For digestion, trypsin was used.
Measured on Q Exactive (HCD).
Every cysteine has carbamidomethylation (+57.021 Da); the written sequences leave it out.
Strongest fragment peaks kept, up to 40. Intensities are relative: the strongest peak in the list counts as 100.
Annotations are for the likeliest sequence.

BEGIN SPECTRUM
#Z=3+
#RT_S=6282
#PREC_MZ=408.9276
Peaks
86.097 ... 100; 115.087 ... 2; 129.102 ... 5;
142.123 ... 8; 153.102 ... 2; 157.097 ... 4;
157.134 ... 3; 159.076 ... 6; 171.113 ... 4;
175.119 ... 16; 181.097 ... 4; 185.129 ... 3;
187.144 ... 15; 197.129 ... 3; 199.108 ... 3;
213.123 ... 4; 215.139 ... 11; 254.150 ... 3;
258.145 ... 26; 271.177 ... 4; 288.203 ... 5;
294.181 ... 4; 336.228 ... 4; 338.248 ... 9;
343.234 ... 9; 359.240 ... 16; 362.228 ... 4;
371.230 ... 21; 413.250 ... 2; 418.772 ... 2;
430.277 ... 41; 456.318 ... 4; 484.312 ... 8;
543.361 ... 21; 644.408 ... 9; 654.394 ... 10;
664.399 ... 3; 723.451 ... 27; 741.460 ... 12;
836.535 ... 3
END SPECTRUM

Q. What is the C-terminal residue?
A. Arginine, i.e. R.

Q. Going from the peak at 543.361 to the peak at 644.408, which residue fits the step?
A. Gap 101.047: threonine (T), residue mass 101.048.

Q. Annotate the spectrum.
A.
| m/z | ion |
|---|---|
| 86.097 | L/I immonium |
| 129.102 | internal GV-CO |
| 157.097 | internal GV |
| 157.134 | internal LA-CO |
| 159.076 | internal TG |
| 171.113 | internal PT-CO |
| 175.119 | y1 |
| 181.097 | internal PT-H2O |
| 185.129 | internal LA |
| 187.144 | a2 |
| 197.129 | b2-H2O |
| 199.108 | internal PT |
| 215.139 | b2 |
| 254.150 | b3-H2O |
| 258.145 | internal TGV |
| 271.177 | y2-NH3 |
| 288.203 | y2 |
| 343.234 | a4 |
| 359.240 | y3 |
| 362.228 | y7-H2O++ |
| 371.230 | b4 |
| 413.250 | y4-NH3 |
| 418.772 | y8-H2O++ |
| 430.277 | y4 |
| 456.318 | a5 |
| 484.312 | b5 |
| 543.361 | y5 |
| 644.408 | y6 |
| 664.399 | b7-H2O |
| 723.451 | y7-H2O |
| 741.460 | y7 |
| 836.535 | y8-H2O |

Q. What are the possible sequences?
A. ITGVLPTLAALR, confident, 99%

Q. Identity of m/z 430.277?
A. You are looking at y4 at m/z 430.277, which corresponds to the last 4 residues (AALR), charge 1+.

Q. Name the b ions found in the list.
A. b2, b4 and b5.